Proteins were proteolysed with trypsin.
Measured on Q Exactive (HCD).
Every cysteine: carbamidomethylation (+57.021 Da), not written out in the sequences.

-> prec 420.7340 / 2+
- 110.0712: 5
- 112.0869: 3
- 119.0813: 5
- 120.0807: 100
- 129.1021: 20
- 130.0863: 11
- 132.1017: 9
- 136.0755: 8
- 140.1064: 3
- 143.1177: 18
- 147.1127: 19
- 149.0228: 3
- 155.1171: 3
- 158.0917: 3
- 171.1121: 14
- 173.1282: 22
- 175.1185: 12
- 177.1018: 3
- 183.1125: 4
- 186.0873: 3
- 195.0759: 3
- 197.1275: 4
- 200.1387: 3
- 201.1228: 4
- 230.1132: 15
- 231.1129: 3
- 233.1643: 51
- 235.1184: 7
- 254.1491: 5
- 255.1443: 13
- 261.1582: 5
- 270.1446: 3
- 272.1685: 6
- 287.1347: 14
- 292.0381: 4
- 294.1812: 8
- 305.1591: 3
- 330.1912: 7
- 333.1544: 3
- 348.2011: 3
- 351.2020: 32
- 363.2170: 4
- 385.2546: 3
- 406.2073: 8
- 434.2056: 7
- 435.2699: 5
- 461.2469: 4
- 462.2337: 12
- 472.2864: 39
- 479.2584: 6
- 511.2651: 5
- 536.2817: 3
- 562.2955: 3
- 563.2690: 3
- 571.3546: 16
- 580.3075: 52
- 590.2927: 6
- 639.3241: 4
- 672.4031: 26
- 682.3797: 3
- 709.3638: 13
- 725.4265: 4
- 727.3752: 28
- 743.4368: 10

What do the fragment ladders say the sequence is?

At charge 2+, a precursor m/z of 420.7340 gives a neutral mass of 839.453 Da.

From the C-terminus, the y series, with water plus one proton (19.018) as its origin:
y1 147.1127: +128.0949 = K
y2 294.1812: +147.0685 = F
y3 351.2020: +57.0208 = G
y4 479.2584: +128.0564 = Q
y5 580.3075: +101.0491 = T
y6 727.3752: +147.0677 = F
Last y ion to MH+: 113.09 = L/I

The matched peptide reads LFTQGFK and has a calculated mass of 839.454 Da. Note that the steps do not separate L from I.

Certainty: 99%
Fragment ions:
  147.1127 y1+
  294.1812 y2+
  351.2020 y3+
  479.2584 y4+
  580.3075 y5+
  727.3752 y6+
  261.1582 b2+
  129.1021 y1-H2O+
  130.0863 y1-NH3+
  461.2469 y4-H2O+
  462.2337 y4-NH3+
  562.2955 y5-H2O+
  709.3638 y6-H2O+
  233.1643 a2+
  158.0917 internal-QG-CO
  186.0873 internal-QG
  230.1132 internal-TQ
  287.1347 internal-TQG
  333.1544 internal-QGF
  434.2056 internal-FTQG
  120.0807 immonium F